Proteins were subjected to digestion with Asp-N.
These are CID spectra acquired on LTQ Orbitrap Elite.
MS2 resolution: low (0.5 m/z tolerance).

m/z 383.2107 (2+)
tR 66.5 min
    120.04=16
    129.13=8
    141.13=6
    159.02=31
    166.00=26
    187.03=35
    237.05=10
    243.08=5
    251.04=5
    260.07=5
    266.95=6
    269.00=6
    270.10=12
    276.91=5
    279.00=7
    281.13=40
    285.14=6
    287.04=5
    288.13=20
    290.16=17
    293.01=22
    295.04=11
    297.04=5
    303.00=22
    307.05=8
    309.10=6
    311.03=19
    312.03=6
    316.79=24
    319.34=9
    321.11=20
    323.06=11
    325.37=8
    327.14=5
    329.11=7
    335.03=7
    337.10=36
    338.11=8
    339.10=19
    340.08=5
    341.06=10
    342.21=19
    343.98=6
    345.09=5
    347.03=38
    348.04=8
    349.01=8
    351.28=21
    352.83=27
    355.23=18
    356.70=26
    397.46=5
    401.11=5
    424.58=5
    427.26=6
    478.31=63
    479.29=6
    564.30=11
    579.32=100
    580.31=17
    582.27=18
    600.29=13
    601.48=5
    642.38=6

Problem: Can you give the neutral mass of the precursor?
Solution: Evaluating 2 × (m/z − 1.00728) gives 764.407 Da.

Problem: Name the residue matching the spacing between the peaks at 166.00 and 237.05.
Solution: Spacing 71.05 -> alanine (A), residue mass 71.04.

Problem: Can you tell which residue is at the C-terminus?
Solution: Phenylalanine, written F.

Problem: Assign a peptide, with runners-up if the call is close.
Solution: DATLKAF (prob. 99%)

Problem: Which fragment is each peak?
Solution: 166.00 [y1], 237.05 [y2], 478.31 [y4], 579.32 [y5], 290.16 [y5^2], 187.03 [b2], 288.13 [b3], 401.11 [b4], 600.29 [b6], 270.10 [b3-H2O], 582.27 [b6-H2O], 159.02 [a2], 260.07 [a3], 120.04 [F immonium], 479.29 [y4+i], 580.31 [y5+i], 601.48 [b6+i]

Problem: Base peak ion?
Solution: The peak at m/z 579.32 is assigned to y5, which represents the last 5 residues (TLKAF), charge 1+.

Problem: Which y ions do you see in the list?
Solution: y1, y2, y4 and y5.